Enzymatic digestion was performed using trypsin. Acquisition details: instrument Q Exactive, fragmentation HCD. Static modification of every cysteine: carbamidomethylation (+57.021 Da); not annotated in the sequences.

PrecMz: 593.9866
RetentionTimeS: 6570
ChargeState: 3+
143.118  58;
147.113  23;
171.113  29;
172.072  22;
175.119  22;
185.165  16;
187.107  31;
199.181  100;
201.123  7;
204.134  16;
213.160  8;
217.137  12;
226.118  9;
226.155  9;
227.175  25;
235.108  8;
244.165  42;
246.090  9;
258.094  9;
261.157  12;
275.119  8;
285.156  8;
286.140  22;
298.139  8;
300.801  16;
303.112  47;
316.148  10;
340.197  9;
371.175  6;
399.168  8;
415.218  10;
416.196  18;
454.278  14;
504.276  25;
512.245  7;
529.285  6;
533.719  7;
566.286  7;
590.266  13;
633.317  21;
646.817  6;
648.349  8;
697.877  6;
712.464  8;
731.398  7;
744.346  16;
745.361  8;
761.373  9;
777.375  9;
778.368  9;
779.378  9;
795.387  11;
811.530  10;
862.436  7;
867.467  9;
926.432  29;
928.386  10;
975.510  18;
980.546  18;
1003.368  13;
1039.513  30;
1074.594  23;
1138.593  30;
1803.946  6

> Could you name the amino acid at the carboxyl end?
K, lysine.

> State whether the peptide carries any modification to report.
Yes. Present: oxidation on M10.

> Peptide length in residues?
Residues: 16.

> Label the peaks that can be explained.
y1 +K (147.113), y2 +G (204.134), y4 +HL (454.278), y6 +GH (648.349), y7 +M(+15.99) (795.387), y8 +M (926.432), y9 +I (1039.513), y10 +V (1138.593), b2 +LL (227.175), b5 +GNM (529.285), y2-NH3 (187.107), y7-CH4SO (731.398), y7-NH3 (778.368), y8-CH4SO (862.436), y10-CH4SO (1074.594), b5-NH3 (512.245), a2 (199.181), int. LGN (285.156), int. GNM (303.112), int. LGNM (416.196), y7-NH3+i (779.378)

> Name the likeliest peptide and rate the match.
  LLGNMIVIMM(+15.99)GHHLGK (prob. 98%)

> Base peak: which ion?
m/z 199.181 is due to a2, that is, the first 2 residues (LL), charge 1+, minus CO.

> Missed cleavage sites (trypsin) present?
Zero.